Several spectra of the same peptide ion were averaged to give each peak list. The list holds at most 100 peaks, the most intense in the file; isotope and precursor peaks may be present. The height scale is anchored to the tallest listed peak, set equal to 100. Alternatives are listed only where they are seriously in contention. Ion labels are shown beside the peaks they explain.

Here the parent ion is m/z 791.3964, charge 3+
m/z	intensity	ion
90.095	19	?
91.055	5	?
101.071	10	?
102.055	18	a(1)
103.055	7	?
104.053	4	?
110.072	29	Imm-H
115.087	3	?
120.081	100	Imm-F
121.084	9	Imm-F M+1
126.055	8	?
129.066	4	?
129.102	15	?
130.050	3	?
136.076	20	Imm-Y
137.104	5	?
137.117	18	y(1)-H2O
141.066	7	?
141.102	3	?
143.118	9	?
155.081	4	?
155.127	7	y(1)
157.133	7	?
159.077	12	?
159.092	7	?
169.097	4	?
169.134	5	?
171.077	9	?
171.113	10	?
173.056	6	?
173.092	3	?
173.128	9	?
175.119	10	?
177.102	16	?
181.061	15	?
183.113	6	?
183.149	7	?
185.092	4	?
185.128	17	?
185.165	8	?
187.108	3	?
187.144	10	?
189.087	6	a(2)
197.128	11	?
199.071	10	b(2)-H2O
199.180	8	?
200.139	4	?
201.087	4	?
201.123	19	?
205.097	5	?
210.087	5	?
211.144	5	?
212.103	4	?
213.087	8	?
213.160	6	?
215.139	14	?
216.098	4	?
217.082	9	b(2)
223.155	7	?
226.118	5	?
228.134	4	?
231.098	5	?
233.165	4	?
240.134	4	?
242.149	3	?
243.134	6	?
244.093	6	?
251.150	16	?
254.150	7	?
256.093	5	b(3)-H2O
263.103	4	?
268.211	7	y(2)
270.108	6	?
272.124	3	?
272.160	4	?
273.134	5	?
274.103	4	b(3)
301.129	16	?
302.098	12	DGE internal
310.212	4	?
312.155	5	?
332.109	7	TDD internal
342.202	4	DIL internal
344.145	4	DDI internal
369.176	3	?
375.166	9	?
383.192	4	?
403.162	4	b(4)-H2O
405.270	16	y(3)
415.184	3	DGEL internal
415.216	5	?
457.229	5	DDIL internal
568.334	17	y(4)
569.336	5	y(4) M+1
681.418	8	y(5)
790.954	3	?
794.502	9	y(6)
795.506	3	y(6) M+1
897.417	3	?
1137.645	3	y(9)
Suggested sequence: ESGFDGELADLTDDILIYHLK[Label:13C(6)15N(2)] (prob. 90%)
Calculated mass: 2371.1675 Da | Cleavages seen: 9 of 20 | Protein's organism: Escherichia coli | Order not shown by the fragments: E1-S2, F4-T12, D13-I15

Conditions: Organism: Escherichia coli. Ion dissociation was performed by HCD.